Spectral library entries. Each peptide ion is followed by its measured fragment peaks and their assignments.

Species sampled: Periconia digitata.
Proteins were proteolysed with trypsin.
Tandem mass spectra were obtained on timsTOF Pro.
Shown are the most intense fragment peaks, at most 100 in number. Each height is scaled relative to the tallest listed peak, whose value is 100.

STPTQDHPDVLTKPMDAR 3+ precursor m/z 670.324
246.154 2 y2
295.140 1 y5 2+
314.129 2
427.201 1
490.239 2
493.225 2
544.963 1
551.254 1
551.676 1
565.276 1
569.276 2
587.773 1 b11-NH3 2+
589.271 7 y5
602.529 2
608.300 1
616.812 1
622.325 2
658.321 3
665.317 2
687.346 1
711.349 1
750.380 1 b14-H2O 2+
767.330 3 b7
793.333 1
818.410 2 y7
833.401 1
843.420 1
861.378 1
890.406 1
894.435 1
901.930 2 y16-H2O 2+
911.449 6
931.501 2 y8
1031.563 2
1077.482 2
1094.491 2
1104.526 1
1145.581 1 y10
1150.531 1
1191.533 3 b11
1340.624 18
1379.718 8 y12
1494.718 6 y13
1575.740 1
1576.761 2
1622.800 2 y14
1705.802 4 y15-H2O
1723.829 5 y15
1726.830 3
1734.816 3
1763.814 11 b16
1803.866 5 y16-NH3
1820.887 100 y16
1922.924 4
1961.951 3
1990.932 14
2008.944 74
Match confidence: 0.99

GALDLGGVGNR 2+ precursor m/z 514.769
182.444 1
219.144 2
229.115 4 internal-LD
247.145 3
255.110 3
256.107 1
303.170 1
306.111 1
308.193 2
312.186 1
329.165 3
336.179 1
336.688 1 y7 2+
339.235 1
343.162 2
346.178 10 y3
357.174 6 b4
358.170 2
364.149 2
368.033 1
371.157 2
381.138 1
384.967 2
394.222 4
413.166 1
414.106 1
423.257 2
425.259 2
427.231 4
438.237 2
442.263 1 a5
445.250 2 y4
450.747 2 y9 2+
451.233 4
470.260 3 b5
481.251 1
492.246 2
494.178 1
497.704 2
502.269 16 y5
504.166 2
505.005 1
506.272 2 p-NH3 2+
508.272 2
510.284 1
516.726 1
524.252 1
528.161 1
538.285 1
540.268 9
542.256 2 y6-NH3
557.189 1
558.321 1
559.289 100 y6
562.239 1
572.399 2
574.224 1
603.281 2
608.273 2
621.249 2
626.239 2
626.857 2
627.438 1
630.310 1
635.261 3
637.352 1
642.385 1
645.263 1
654.308 7
665.245 1
672.374 46 y7
706.332 1
707.330 3
724.353 2
725.351 4
745.408 1
751.385 1
763.390 1
767.396 3
771.377 2
781.367 93
787.397 83 y8
788.505 1
827.366 2
828.385 1
843.507 1
847.498 3
848.430 2
871.535 1
880.432 17
882.421 2
890.421 3
893.394 1
897.420 1
900.487 11 y9
910.418 2
970.386 2
1029.478 4
1049.514 3
1313.812 2
Match confidence: 0.99

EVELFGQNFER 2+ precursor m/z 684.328
172.123 2
201.128 4
211.104 5 b2-H2O
233.162 2
279.128 3
305.151 2
311.086 2
330.158 2 a3
340.149 9 b3-H2O
341.144 2
342.199 2 internal-VEL
347.164 2 y5 2+
358.158 6 b3
364.187 3
371.197 2
375.215 4
387.168 2
416.199 1
425.233 6
443.248 5 a4
444.233 2
447.190 2
450.208 2
453.229 11 b4-H2O
454.238 4
463.218 3
471.234 5 b4
472.248 12
489.262 2
492.235 3
496.740 2 y8-H2O 2+
504.243 2
505.751 3 y8 2+
506.249 4
510.256 3
513.254 5
534.253 10
539.268 6
543.760 2
552.747 2
558.273 2
561.764 7 y9-NH3 2+
565.266 11 y4
575.272 2
585.297 3
590.312 2 a5
592.284 3
594.328 2
601.302 2
605.254 2
612.241 2
618.301 5 b5
620.812 2
637.360 2
647.333 5
650.353 12
654.287 2
671.305 2
692.428 2
693.330 11 y5
695.414 2
702.342 2
707.280 2
720.353 4
733.332 2 y6-NH3
739.355 3
749.415 9
750.347 94 y6
802.330 2
810.398 2
836.423 2
846.428 3
854.396 2
864.386 2
866.489 3
877.469 15
880.398 5 y7-NH3
888.467 2
897.414 100 y7
901.423 6
907.467 8
942.250 1
971.462 2
993.390 2
1006.523 7
1010.501 48 y8
1011.751 3
1013.819 2
1068.390 1
1073.506 1
1077.511 1
1092.545 4
1121.535 2 y9-H2O
1139.541 28 y9
1169.583 10
1333.628 8
1349.617 11
1351.648 19
1366.618 10
1368.618 34
Match confidence: 0.99

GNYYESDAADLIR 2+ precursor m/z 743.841
299.110 4
309.149 2
331.205 3
342.188 5
344.145 10
366.211 2
410.100 2
411.212 2
429.220 9
445.177 2
457.221 2
473.157 6
480.261 2
486.219 2
505.273 3
533.256 3
543.289 2
564.208 2
566.280 5
567.770 3 y10-H2O 2+
573.797 2
583.825 3
586.274 5
587.345 7 y5
592.294 12
599.256 4
604.262 3
613.726 3
636.827 3
639.298 3
643.345 2
653.335 2
657.307 7
658.384 4 y6
659.327 4
670.320 4
671.248 4
674.325 3
681.312 4
686.767 4
691.288 2
694.348 5
700.311 4
705.376 8
713.343 3
717.348 3
723.420 2
737.820 3
746.446 2
759.420 2
761.404 3
773.410 7 y7
801.485 3
833.440 8
837.378 2
860.351 2
860.442 31 y8
863.459 4
880.439 3
899.448 2
904.493 3
907.360 7
932.474 3
945.379 3
951.411 3
961.388 2
987.499 3
989.483 19 y9
1005.372 3
1018.521 4
1033.515 11
1039.517 6
1055.501 2
1071.449 3
1073.444 2
1109.490 2
1134.544 4 y10-H2O
1141.573 3
1146.473 2
1148.621 2
1152.544 11 y10
1154.542 3
1198.530 2
1202.568 8
1206.425 2
1212.646 6
1242.437 6
1246.653 2
1247.550 2
1257.617 6
1261.630 4
1308.437 2
1312.895 3
1326.605 2
1346.758 3
1452.670 10
1468.667 14
1472.659 7
1488.660 100
2400.110 4
Match confidence: 0.99